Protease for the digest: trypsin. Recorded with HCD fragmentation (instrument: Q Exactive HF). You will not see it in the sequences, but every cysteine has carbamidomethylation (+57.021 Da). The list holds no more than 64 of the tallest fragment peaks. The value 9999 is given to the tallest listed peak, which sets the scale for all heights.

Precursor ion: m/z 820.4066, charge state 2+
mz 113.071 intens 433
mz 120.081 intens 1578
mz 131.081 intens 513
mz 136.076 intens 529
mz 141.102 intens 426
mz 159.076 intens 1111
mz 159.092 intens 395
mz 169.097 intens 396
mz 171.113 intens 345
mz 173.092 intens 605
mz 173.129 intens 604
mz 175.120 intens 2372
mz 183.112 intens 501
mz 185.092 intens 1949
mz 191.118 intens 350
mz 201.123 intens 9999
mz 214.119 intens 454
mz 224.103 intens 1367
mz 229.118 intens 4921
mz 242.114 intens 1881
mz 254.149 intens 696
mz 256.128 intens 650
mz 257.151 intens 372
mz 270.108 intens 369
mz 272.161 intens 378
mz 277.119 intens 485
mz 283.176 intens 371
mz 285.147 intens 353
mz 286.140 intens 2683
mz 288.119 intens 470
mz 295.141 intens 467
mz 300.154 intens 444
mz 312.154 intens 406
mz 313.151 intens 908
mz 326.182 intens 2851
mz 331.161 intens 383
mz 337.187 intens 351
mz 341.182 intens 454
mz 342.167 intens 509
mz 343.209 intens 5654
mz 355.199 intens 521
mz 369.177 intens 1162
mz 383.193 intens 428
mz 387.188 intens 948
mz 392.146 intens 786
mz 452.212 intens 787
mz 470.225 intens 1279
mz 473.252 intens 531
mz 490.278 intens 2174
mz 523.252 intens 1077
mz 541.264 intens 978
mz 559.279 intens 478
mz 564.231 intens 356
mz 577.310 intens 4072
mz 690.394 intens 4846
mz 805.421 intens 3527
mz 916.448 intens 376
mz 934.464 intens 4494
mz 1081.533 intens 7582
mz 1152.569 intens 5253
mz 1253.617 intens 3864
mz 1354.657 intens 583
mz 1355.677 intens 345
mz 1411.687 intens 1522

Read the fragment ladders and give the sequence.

With m/z 820.4066 and charge 2+, the precursor has a neutral mass of 1638.799 Da.

y series, C-terminal end first, starting from the mass of water plus a proton (19.018):
y1 175.120: +156.102 = R
y3 343.209: +168.089 = a gap, perhaps A + P
y4 490.278: +147.069 = F
y5 577.310: +87.032 = S
y6 690.394: +113.084 = L/I
y7 805.421: +115.027 = D
y8 934.464: +129.043 = E
y9 1081.533: +147.069 = F
y10 1152.569: +71.036 = A
y11 1253.617: +101.048 = T
y12 1354.657: +101.040 = T
y13 1411.687: +57.030 = G
What is left from the last y ion to MH+: 228.12 = a gap, perhaps D + L/I, or E + V

b ladder, read from the N-terminal end, beginning with a proton (1.007):
b2 229.118: +228.111 = a gap, perhaps D + L/I, or E + V, or M + P
b3 286.140: +57.022 = G
b4 387.188: +101.048 = T
b6 559.279: +172.091 = a gap, perhaps A + T

These singly charged ions give only part of the sequence: [228.111]GTTAFEDLSF[168.089]R. L is written for L/I.

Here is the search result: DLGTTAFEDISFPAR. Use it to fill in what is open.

DL weighs 228.111, for the gap of 228.111.
PA weighs 168.090, for the gap of 168.089.
The peptide's calculated mass is 1638.789 Da.

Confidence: confident, 99%
Ion assignments: 201.123: a2, 1081.533: y9, 343.209: y3, 1152.569: y10, 229.118: b2, 690.394: y6, 934.464: y8, 577.310: y5, 1253.617: y11, 805.421: y7, 326.182: y3-NH3, 286.140: b3, 175.120: y1, 490.278: y4, 120.081: imm. F, 1411.687: y13, 470.225: b5-H2O, 369.177: b4-H2O, 159.076: internal GT, 387.188: b4, 392.146: internal FED, 254.149: internal LGT-H2O, 173.092: internal TA, 1354.657: y12, 473.252: y4-NH3, 131.081: internal GT-CO, 277.119: internal FE, 559.279: b6, 141.102: internal PA-CO, 169.097: internal PA, 331.161: internal GTTA, 272.161: internal LGT, 916.448: y8-H2O, 171.113: internal LG